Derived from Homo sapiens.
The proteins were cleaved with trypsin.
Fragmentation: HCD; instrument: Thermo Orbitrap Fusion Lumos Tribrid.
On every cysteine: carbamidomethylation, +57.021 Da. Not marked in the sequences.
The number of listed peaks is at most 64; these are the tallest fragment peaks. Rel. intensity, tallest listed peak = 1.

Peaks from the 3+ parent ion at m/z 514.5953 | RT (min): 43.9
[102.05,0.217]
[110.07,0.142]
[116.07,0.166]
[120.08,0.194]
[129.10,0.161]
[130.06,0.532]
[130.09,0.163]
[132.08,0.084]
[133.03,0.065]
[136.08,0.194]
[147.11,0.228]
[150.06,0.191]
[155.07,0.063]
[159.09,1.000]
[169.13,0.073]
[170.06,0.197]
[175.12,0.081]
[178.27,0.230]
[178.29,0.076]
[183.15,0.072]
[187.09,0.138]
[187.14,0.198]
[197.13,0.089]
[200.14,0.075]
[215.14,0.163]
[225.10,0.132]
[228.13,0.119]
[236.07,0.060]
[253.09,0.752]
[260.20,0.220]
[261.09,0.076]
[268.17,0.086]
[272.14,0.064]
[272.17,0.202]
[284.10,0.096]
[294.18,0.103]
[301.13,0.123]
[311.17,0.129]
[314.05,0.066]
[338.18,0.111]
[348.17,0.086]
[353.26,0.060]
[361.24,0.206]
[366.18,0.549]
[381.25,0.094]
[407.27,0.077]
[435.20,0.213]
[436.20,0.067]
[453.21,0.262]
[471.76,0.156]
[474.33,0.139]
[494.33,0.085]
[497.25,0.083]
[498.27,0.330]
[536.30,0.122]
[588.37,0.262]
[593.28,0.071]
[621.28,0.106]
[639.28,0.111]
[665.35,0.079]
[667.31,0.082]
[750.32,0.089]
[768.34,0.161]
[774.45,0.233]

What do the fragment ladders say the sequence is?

For the precursor at m/z 514.5953 in charge state 3+, the neutral mass is 1540.764 Da.

y ladder as read from the C-terminus, with water plus a proton (19.018) as the base:
y1 147.11: +128.09 = K
y2 260.20: +113.09 = L/I
y3 361.24: +101.04 = T
y4 474.33: +113.09 = L/I
y5 588.37: +114.04 = N
y6 774.45: +186.08 = W
Last y -> MH+ (whole peptide): 767.32 = a stretch that the mass alone does not identify

From the N-terminus, the b series, with one proton (1.007) as its origin:
b2 253.09: +252.08 = a gap that may be D + H (this step gives no order)
b3 366.18: +113.09 = L/I
b4 453.21: +87.03 = S
b5 639.28: +186.07 = W
b6 768.34: +129.06 = E

So far the sequence reads <gap 252.08>LSWEWNLTLK, with masses in place of the unread parts. Each L may be isoleucine.

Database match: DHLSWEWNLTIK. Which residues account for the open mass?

- DH: calculated 252.086, observed 252.08
Total: 1540.767 Da calculated, 1540.764 Da from the precursor.

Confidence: 0.99
Peak assignments: immonium E 102.05 | immonium H 110.07 | y1-H2O 129.10 | y1-NH3 130.09 | y1 147.11 | immonium W 159.09 | internal-LT-CO 187.14 | internal-LT-H2O 197.13 | internal-NL-CO 200.14 | internal-LT 215.14 | a2 225.10 | internal-NL 228.13 | b2 253.09 | y2 260.20 | internal-WN 301.13 | a3 338.18 | b3-H2O 348.17 | y3 361.24 | b3 366.18 | b4-H2O 435.20 | b4 453.21 | y4 474.33 | y5 588.37 | b5 639.28 | b6-H2O 750.32 | b6 768.34 | y6 774.45